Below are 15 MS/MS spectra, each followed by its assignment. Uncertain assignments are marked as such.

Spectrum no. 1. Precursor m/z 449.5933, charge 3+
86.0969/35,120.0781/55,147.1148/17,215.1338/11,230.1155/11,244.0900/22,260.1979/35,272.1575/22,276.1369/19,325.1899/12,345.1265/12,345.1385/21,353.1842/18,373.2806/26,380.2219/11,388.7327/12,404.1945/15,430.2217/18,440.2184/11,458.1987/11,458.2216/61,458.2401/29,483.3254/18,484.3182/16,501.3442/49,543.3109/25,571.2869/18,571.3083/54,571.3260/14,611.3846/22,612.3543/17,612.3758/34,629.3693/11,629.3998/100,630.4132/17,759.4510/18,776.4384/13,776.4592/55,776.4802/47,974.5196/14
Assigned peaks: {"147.1148": "y(1) +K", "260.1979": "y(2) +L", "373.2806": "y(3) +L", "501.3442": "y(4) +Q", "629.3998": "y(5) +Q", "776.4592": "y(6) +F", "388.7327": "y(6)^2", "458.2216": "b(4)", "571.3083": "b(5) +I", "483.3254": "y(4)-18", "484.3182": "y(4)-17", "612.3758": "y(5)-17", "759.4510": "y(6)-17", "380.2219": "y(6)-17^2", "325.1899": "b(3)-18", "440.2184": "b(4)-18", "543.3109": "a(5)", "230.1155": "int. TQ", "345.1385": "int. TQD", "404.1945": "int. FQQ", "86.0969": "imm. L/I", "120.0781": "imm. F"}
Peptide candidates:
1) ITQDIFQQLLK [99%]
Formula: C62H103N15O18 | Mass error: -1.8 ppm | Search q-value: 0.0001 | Stretches of unproven order: I1-D4

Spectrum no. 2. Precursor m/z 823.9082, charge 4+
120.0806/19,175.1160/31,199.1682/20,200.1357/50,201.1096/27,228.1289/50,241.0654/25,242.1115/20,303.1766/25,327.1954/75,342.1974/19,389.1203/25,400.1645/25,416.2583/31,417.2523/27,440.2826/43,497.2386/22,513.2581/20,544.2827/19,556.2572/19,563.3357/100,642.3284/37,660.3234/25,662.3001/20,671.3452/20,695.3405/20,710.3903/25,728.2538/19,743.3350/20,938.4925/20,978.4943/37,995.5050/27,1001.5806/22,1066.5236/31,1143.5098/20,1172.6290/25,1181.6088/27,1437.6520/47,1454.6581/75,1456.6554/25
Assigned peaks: {"175.1160": "y(1) +R", "303.1766": "y(2) +Q", "416.2583": "y(3) +L", "563.3357": "y(4) +F", "710.3903": "y(5) +F", "938.4925": "y(7) +NN", "995.5050": "y(8) +G", "1066.5236": "y(9) +A", "1454.6581": "y(13)", "228.1289": "b(2) +NL", "327.1954": "b(3) +V", "440.2826": "b(4) +L", "978.4943": "y(8)-17", "1437.6520": "y(13)-17", "200.1357": "a(2)", "342.1974": "int. IID", "120.0806": "imm. F"}
Peptide candidates:
1) NLVLPGIGSFTIIDGNQVSGEDAGNNFFLQR [90%]
Formula: C146H226N40O47 | Mass error: -14.8 ppm | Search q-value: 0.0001 | Stretches of unproven order: N1-L2, P5-V18, S19-D22

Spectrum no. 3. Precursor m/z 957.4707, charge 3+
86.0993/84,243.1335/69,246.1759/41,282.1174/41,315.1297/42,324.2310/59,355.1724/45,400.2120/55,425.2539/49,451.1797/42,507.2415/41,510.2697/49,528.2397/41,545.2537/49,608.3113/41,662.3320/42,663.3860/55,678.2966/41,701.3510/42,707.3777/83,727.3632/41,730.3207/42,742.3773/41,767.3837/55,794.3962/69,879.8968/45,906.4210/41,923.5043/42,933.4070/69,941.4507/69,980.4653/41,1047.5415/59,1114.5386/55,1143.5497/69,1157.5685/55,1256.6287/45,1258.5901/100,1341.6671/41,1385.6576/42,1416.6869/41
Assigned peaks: {"663.3860": "y(5)", "1157.5685": "y(9)", "1258.5901": "y(10) +T", "933.4070": "b(8)", "1143.5497": "b(10) +PL", "1256.6287": "b(11) +L", "1385.6576": "b(12) +E", "324.2310": "int. PLL", "86.0993": "imm. L/I"}
Peptide candidates:
1) (-17.03)-QTYGNTREPLLENLTSEYDLDLFR [90%]
Formula: C127H192N32O44 | Mass error: +4.6 ppm | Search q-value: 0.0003 | Stretches of unproven order: Q1-E8, P9-L10, N13-L14, S16-D19, L20-R24

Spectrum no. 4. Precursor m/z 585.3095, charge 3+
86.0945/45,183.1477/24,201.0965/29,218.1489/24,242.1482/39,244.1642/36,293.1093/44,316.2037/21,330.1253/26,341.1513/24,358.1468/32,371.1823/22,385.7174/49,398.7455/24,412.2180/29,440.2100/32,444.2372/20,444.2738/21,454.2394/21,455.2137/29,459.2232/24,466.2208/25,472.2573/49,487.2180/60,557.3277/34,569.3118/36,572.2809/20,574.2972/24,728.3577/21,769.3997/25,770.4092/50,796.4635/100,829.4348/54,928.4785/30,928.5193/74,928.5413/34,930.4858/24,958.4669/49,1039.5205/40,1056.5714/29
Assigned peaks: {"796.4635": "y(7)", "472.2573": "b(5)", "569.3118": "b(6) +P", "829.4348": "b(8) +PY", "958.4669": "b(9) +E", "454.2394": "b(5)-18", "487.2180": "int. PPYE", "86.0945": "imm. L/I"}
Peptide candidates:
1) GPVFAPPYEPLPENVK [90%]
Formula: C84H124N18O23 | Mass error: -1.1 ppm | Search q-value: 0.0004 | Stretches of unproven order: G1-A5, P7-Y8, P10-K16

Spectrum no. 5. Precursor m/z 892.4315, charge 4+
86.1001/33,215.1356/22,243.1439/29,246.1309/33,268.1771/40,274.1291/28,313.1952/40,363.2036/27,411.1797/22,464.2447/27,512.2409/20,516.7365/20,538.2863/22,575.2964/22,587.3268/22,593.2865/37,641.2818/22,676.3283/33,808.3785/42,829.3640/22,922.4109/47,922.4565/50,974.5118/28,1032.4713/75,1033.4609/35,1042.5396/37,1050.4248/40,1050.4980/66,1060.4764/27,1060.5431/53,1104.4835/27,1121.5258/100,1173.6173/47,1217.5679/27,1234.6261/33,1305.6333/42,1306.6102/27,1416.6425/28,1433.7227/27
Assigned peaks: {"464.2447": "y(4)", "593.2865": "y(5) +E", "808.3785": "y(7) +NT", "922.4109": "y(8) +N", "1050.4980": "y(9) +Q", "1121.5258": "y(10) +A", "1234.6261": "y(11) +L", "1305.6333": "y(12) +A", "1433.7227": "y(13) +Q", "215.1356": "b(2) +IT", "1060.5431": "b(10)", "1173.6173": "b(11) +L", "676.3283": "y(6)-18", "1032.4713": "y(9)-18", "1033.4609": "y(9)-17", "516.7365": "y(9)-18^2", "1104.4835": "y(10)-17", "1217.5679": "y(11)-17", "1416.6425": "y(13)-17", "86.1001": "imm. L/I"}
Peptide candidates:
1) ITAVDKTEDSLEGC(+57.02)LDC(+57.02)LLQALAQNNTETSEK [60%]
2) something unlisted [40%]

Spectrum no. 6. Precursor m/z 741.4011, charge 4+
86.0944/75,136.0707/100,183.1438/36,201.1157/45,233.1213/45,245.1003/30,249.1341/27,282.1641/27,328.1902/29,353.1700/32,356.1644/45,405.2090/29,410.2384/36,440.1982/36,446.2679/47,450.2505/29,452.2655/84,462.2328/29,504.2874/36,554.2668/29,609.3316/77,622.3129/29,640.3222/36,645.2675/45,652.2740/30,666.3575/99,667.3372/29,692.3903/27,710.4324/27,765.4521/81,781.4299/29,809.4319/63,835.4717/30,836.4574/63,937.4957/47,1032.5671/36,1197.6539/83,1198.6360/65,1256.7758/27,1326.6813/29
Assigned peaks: {"446.2679": "y(4)", "609.3316": "y(5) +Y", "666.3575": "y(6) +G", "836.4574": "y(8) +AV", "937.4957": "y(9) +T", "1326.6813": "y(12) +EPY", "710.4324": "b(7)", "405.2090": "int. AGIY", "410.2384": "int. PIAQ", "86.0944": "imm. L/I"}
Peptide candidates:
1) QLQVLAGIYPIAQIQEPYTAVGYLASR [90%]
Formula: C137H216N34O39 | Mass error: -7.1 ppm | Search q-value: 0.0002 | Stretches of unproven order: Q1-G7, I8-Q15, E16-Y18, A20-V21, L24-R27

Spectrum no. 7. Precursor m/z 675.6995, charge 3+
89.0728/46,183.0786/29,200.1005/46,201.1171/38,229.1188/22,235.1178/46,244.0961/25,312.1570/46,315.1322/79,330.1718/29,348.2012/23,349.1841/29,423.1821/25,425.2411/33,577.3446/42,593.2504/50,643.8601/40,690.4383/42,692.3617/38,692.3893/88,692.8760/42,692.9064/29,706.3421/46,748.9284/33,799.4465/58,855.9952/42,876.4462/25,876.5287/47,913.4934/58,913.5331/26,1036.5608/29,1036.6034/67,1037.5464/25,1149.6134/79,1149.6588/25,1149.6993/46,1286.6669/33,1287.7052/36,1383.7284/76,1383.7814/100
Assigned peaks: {"577.3446": "y(5)", "690.4383": "y(6) +L", "876.5287": "y(8) +SV", "1036.5608": "y(9) +C(+57.02)", "1149.6588": "y(10) +L", "643.8601": "y(11)^2 +H", "1383.7814": "y(12) +P", "692.3893": "y(12)^2", "748.9284": "y(13)^2 +L", "799.4465": "y(14)^2 +T", "855.9952": "y(15)^2 +I", "913.4934": "y(16)^2 +D", "200.1005": "b(2) +AQ", "315.1322": "b(3) +D", "876.4462": "b(8)", "183.0786": "b(2)-17", "229.1188": "int. DI", "244.0961": "int. QD"}
Peptide candidates:
1) AQDITLPHLC(+57.02)SVLLAFAR [99%]
Formula: C91H149N25O25S | Mass error: -5.4 ppm | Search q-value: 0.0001 | Stretches of unproven order: A1-Q2, S11-V12, L14-R18

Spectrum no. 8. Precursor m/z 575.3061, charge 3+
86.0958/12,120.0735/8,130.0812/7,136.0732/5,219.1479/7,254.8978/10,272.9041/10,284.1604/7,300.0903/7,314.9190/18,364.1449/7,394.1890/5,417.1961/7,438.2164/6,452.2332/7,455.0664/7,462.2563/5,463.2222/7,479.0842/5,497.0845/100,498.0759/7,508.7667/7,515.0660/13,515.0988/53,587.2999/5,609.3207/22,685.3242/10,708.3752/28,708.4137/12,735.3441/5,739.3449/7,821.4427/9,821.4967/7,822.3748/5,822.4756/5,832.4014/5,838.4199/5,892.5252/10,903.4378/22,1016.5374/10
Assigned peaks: {"462.2563": "y(4)", "609.3207": "y(5) +F", "892.5252": "y(8) +AIV", "832.4014": "b(7)", "903.4378": "b(8) +A", "452.2332": "b(8)^2", "1016.5374": "b(9) +I", "508.7667": "b(9)^2", "86.0958": "imm. L/I"}
Peptide candidates:
1) KGTHFNFAIVFTDVK [90%]
Formula: C82H122N20O21 | Mass error: -7.5 ppm | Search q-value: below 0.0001 | Stretches of unproven order: K1-F7, T12-K15

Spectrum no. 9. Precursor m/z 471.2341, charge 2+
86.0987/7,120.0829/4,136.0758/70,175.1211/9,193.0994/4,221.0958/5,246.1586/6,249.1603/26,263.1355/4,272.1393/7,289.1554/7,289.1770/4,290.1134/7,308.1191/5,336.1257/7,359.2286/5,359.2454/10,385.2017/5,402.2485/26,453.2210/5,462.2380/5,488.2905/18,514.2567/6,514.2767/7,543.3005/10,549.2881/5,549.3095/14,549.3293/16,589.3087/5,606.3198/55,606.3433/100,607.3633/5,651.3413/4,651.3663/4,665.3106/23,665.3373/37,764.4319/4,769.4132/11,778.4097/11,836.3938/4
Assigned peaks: {"175.1211": "y(1) +R", "402.2485": "y(3) +IN", "549.3095": "y(4) +F", "606.3433": "y(5) +G", "769.4132": "y(6) +Y", "385.2017": "y(6)^2", "272.1393": "y(2)-17", "589.3087": "y(5)-17", "193.0994": "int. GY-28", "221.0958": "int. GY", "86.0987": "imm. L/I", "120.0829": "imm. F", "136.0758": "imm. Y"}
Peptide candidates:
1) NGYGFINR at M+1 [75%]
2) something unlisted [25%]

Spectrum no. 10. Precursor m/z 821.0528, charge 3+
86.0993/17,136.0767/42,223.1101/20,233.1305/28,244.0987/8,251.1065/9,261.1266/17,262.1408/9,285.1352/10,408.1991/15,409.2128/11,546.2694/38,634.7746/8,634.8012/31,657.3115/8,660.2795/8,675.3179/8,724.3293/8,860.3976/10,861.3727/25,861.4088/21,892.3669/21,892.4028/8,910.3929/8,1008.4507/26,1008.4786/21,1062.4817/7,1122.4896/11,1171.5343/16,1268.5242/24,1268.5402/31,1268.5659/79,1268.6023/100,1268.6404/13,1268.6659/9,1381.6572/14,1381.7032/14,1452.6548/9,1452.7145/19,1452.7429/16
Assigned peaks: {"262.1408": "y(2) +DK", "409.2128": "y(3) +F", "546.2694": "y(4) +H", "675.3179": "y(5) +E", "861.3727": "y(6) +W", "1008.4507": "y(7) +F", "1171.5343": "y(8) +Y", "1268.5659": "y(9) +P", "634.8012": "y(9)^2", "1381.6572": "y(10) +L", "1452.7145": "y(11) +A", "251.1065": "b(2) +YS", "910.3929": "b(8)", "657.3115": "y(5)-18", "892.3669": "b(8)-18", "1062.4817": "b(10)-18", "223.1101": "a(2)", "233.1305": "int. PY-28", "261.1266": "int. PY", "285.1352": "int. HF", "408.1991": "int. PYF", "86.0993": "imm. L/I", "136.0767": "imm. Y"}
Peptide candidates:
1) YSNEDTLSVALPYFWEHFDK [99%]
Formula: C116H157N25O35 | Mass error: +3.7 ppm | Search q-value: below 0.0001 | Stretches of unproven order: Y1-S2, N3-S8, D19-K20

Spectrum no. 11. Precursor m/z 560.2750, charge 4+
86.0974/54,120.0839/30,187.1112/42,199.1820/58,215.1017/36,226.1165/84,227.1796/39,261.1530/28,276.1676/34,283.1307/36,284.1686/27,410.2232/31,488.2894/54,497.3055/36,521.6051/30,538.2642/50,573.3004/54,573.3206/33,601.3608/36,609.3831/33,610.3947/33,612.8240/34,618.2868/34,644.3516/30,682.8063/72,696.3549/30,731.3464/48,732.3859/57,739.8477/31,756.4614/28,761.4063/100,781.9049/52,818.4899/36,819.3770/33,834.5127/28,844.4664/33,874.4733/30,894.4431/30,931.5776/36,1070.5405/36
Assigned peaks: {"261.1530": "y(2) +NK", "488.2894": "y(4) +VQ", "601.3608": "y(5) +L", "761.4063": "y(6) +C(+57.02)", "874.4733": "y(7) +L", "276.1676": "b(2) +FK", "538.2642": "b(9)^2", "618.2868": "b(10)^2 +C(+57.02)", "682.8063": "b(11)^2 +E", "86.0974": "imm. L/I"}
Peptide candidates:
1) FKKPEGSWDC(+57.02)ELC(+57.02)LVQNK [90%]
Formula: C98H152N26O30S2 | Mass error: +4.5 ppm | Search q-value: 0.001 | Stretches of unproven order: F1-K2, K3-D9, V15-Q16, N17-K18

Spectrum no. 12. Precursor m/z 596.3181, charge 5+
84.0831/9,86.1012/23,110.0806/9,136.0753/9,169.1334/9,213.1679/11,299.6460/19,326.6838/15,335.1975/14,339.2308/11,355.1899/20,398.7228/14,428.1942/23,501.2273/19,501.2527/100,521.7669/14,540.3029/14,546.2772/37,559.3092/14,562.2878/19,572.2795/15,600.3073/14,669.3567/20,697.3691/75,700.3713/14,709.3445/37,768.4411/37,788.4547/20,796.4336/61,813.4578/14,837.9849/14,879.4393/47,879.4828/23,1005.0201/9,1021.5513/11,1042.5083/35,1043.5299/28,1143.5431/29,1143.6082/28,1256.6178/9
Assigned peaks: {"546.2772": "y(4)", "709.3445": "y(5) +Y", "879.4393": "y(7) +GL", "1042.5083": "y(8) +Y", "521.7669": "y(8)^2", "1143.5431": "y(9) +T", "572.2795": "y(9)^2", "1256.6178": "y(10) +L", "299.6460": "b(5)^2", "697.3691": "b(6) +V", "796.4336": "b(7) +V", "398.7228": "b(7)^2", "428.1942": "int. PIGC(+57.02)", "136.0753": "imm. Y"}
Peptide candidates:
1) TRENPVVPIGC(+57.02)LATAAALTYGLYSFHR [90%]
Formula: C134H209N37O38S | Mass error: +8.8 ppm | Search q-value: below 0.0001 | Stretches of unproven order: T1-P5, P8-A17, G21-L22, S24-R27

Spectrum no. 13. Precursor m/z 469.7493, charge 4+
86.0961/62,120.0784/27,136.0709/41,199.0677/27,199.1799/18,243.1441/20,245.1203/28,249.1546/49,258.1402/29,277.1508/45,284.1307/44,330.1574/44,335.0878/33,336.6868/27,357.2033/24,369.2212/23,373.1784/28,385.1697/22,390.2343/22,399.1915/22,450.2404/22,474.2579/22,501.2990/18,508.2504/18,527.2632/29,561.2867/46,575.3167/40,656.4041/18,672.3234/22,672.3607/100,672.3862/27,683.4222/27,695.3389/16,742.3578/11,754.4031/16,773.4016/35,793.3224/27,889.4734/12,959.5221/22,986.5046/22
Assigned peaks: {"672.3607": "y(6)", "336.6868": "y(6)^2", "773.4016": "y(7) +T", "959.5221": "y(9) +SV", "277.1508": "b(2) +LY", "390.2343": "b(3) +I", "258.1402": "y(2)-18", "986.5046": "b(9)-18", "385.1697": "int. TPAD", "86.0961": "imm. L/I"}
Peptide candidates:
1) LYIGNLNESVTPADLEK [90%]
Formula: C83H134N20O29 | Mass error: +2.9 ppm | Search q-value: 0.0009 | Stretches of unproven order: L1-Y2, G4-E8, S9-V10, P12-K17

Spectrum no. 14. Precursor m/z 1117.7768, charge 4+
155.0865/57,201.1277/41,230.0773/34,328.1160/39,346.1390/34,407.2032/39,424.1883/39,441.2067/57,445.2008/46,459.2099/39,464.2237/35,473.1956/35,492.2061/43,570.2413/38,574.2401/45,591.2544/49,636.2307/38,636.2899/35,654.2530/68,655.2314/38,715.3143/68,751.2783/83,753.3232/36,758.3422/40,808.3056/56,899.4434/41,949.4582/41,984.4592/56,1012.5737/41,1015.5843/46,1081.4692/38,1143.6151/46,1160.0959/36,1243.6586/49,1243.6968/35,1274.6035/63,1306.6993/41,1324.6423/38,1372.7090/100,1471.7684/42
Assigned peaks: {"1243.6586": "y(10)", "1372.7090": "y(11) +E", "1471.7684": "y(12) +V", "1274.6035": "y(21)^2", "459.2099": "b(4)", "899.4434": "y(15)-17^2", "328.1160": "b(3)-18", "570.2413": "b(5)-18"}
Peptide candidates:
1) EESLEDVLGPPPDNDDVVNDFDIEDEVVEVENREENLLK [60%]
2) something unlisted [40%]

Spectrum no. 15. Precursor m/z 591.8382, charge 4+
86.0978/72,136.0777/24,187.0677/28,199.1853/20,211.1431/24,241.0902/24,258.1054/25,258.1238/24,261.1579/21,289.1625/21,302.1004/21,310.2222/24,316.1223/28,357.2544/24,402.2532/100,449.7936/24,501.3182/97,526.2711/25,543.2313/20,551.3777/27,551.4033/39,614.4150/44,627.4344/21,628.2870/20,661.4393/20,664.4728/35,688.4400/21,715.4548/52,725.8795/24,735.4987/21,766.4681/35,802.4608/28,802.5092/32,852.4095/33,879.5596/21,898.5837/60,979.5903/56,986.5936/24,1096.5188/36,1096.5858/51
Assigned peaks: {"357.2544": "y(3) +LPK", "688.4400": "y(6) +AFI", "898.5837": "y(8) +PL", "449.7936": "y(8)^2", "86.0978": "imm. L/I", "136.0777": "imm. Y"}
Peptide candidates:
1) YGNLGHVNIGAIQEPLAFILPK [60%]
2) something unlisted [40%]

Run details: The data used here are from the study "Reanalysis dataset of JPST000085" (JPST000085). Derived from Homo sapiens. Proteolytic enzyme: trypsin. The mass spectrometer was TripleTOF 5600.